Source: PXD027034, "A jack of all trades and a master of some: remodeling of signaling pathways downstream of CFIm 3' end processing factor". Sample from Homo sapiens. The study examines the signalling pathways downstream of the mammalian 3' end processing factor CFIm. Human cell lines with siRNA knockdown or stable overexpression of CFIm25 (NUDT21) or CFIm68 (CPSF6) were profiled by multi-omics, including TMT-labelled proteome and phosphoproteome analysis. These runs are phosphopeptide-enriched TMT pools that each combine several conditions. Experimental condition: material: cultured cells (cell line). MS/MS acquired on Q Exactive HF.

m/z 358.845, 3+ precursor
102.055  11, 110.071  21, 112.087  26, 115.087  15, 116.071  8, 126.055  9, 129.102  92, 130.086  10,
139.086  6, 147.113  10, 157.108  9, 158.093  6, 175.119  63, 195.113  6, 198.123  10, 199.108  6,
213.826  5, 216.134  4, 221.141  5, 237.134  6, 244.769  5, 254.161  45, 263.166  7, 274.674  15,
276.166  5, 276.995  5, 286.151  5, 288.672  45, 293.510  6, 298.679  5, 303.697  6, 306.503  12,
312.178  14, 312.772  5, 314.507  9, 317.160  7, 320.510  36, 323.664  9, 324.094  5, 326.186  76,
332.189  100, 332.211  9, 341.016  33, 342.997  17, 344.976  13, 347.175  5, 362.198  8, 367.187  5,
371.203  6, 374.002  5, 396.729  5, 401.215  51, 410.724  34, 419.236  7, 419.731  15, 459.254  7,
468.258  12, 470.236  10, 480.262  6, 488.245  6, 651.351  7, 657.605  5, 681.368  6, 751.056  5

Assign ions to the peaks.
ion	m/z
y1 +R	175.119
y3 +PE	401.215
b2 +RP	254.161
y1-H2O	157.108
y1-NH3	158.093
y2-H2O	286.151
y4-H3PO4	470.236
y6-H3PO4^2	362.198
y7-H3PO4^2	410.724
b2-NH3	237.134
b5-H3PO4^2	288.672
precursor-H3PO4^3	326.186
immonium E	102.055
immonium R-NH3	112.087

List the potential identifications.
- RPPRS(+79.97)PER (99%)